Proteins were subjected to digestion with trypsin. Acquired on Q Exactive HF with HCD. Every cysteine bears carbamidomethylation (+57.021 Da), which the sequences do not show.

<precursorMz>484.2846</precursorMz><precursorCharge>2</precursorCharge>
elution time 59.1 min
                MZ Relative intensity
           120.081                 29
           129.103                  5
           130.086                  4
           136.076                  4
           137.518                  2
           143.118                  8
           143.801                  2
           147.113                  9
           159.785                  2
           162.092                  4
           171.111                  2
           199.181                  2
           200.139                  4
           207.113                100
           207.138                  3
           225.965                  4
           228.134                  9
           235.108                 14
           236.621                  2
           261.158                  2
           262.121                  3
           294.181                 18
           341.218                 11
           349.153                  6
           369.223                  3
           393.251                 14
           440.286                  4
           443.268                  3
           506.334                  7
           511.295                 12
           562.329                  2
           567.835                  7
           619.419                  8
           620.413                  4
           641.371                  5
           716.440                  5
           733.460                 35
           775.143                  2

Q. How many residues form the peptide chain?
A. 8 amino acid residues.

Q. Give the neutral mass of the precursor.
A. It comes to 966.555 Da, via (m/z − 1.00728) × 2.

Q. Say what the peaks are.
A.
ion	m/z
y1 +K	147.113
y2 +F	294.181
y3 +V	393.251
y4 +I	506.334
y5 +L	619.419
y6 +N	733.460
b2 +SF	235.108
b3 +N	349.153
y1-H2O	129.103
y1-NH3	130.086
y6-NH3	716.440
a2	207.113
internal-NL-CO	200.139
internal-NL	228.134
internal-FN	262.121
internal-NLI	341.218
internal-NLIV	440.286
imm(F)	120.081

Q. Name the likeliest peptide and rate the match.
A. SFNLIVFK - near certain, 99%

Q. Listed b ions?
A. b2 and b3.